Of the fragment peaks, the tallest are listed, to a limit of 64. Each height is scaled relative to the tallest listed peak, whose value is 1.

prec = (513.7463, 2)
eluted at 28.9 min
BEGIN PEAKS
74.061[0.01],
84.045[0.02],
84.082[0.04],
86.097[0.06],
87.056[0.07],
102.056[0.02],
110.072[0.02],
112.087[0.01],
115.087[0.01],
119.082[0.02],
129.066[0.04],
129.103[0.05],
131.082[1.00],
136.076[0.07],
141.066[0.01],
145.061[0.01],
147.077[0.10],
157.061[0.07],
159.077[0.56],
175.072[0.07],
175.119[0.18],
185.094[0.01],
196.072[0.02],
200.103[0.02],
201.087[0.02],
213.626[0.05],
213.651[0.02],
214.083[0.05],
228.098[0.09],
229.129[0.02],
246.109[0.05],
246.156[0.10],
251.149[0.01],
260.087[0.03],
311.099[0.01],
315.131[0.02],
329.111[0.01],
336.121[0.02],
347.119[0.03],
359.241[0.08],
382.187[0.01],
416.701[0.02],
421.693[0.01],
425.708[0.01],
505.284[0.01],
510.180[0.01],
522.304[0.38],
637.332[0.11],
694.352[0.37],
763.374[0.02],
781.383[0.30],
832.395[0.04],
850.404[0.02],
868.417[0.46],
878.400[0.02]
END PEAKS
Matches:
  GTSSD[Carbamidomethyl]ISFR: 0.75
Observed mass: 1025.478 Da
Peaks accounted for: y1 +R = 175.119; y4 +ISF = 522.304; y5 +D[Carbamidomethyl] = 694.352; y6 +S = 781.383; y7 +S = 868.417; b2 +GT = 159.077; b3 +S = 246.109; y6-H2O = 763.374; y6-H2O 2+ = 382.187; y7-H2O = 850.404; y7-H2O 2+ = 425.708; b2-H2O = 141.066; b3-H2O = 228.098; b4-H2O = 315.131; a2 = 131.082; internal SS-CO = 147.077; internal SS-H2O = 157.061; internal SS = 175.072; internal SD[Carbamidomethyl] = 260.087; internal SSD[Carbamidomethyl]-H2O = 329.111; internal SSD[Carbamidomethyl] = 347.119; imm(T) = 74.061; imm(L/I) = 86.097; imm(R-NH3) = 112.087

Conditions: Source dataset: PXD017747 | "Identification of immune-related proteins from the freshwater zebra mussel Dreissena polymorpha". organism=Dreissena polymorpha. Protease: trypsin. These spectra were measured on Q Exactive HF.